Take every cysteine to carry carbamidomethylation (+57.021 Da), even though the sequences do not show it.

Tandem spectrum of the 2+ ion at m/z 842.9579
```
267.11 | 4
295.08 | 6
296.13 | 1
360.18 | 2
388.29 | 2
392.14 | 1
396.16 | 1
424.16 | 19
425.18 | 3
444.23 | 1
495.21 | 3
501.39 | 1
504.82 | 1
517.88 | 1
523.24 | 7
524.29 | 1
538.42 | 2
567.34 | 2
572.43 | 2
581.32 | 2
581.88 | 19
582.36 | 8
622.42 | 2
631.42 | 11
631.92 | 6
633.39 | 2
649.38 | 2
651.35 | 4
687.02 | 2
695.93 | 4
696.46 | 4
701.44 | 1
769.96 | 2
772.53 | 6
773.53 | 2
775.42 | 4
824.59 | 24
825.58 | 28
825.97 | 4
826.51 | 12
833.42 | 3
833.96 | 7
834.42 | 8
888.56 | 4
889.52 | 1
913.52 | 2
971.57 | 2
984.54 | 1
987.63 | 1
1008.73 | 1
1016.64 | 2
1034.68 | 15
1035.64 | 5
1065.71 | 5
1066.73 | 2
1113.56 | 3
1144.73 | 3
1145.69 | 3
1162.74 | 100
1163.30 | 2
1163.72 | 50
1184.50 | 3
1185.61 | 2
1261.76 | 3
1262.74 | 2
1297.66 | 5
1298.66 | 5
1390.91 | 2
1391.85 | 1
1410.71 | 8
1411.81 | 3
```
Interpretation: YMEVPGHVAEAIIKK
ID confidence: near certain
Chemical formula: C77H125N19O21S
Mass error: -0.3 ppm
Cleavages seen: 10 of 14
Source protein: Elongation factor G (fusA, A0A1E7YXP9)
Taxon: Acidithiobacillus caldus
Residues whose order the peaks leave open: Y1-M2, G6-V8
Annotation: y11 (1162.74), b3 (424.16), y11++ (581.88), y12++ (631.42), b13 (1410.71), prec-H2O++ (833.96), b4 (523.24), y7 (772.53), b2 (295.08), y10 (1065.71), b12 (1297.66), a2 (267.11), y13++ (695.93), a4 (495.21), b11 (1184.50), b10 (1113.56), b13 M+1 (1411.81), b3 M+1 (425.18), y12 (1261.76), y11-NH3 (1145.69), y11-H2O (1144.73), y5 (572.43), y13 (1390.91), y12 M+1 (1262.74), y12-H2O++ (622.42), y7 M+1 (773.53), b11 M+1 (1185.61), y10 M+1 (1066.73), y3 (388.29), a3 (396.16), b4 M+1 (524.29), y6 (701.44), y4 (501.39), y13 M+1 (1391.85)

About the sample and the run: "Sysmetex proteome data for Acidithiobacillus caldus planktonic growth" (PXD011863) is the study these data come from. Organism(s): Acidithiobacillus caldus. Conditions of this sample: material: planktonic cells. Enzyme used for proteolysis: trypsin. Mass spectrometer: LTQ Orbitrap Elite. Fragment m/z values are accurate only to about 0.5.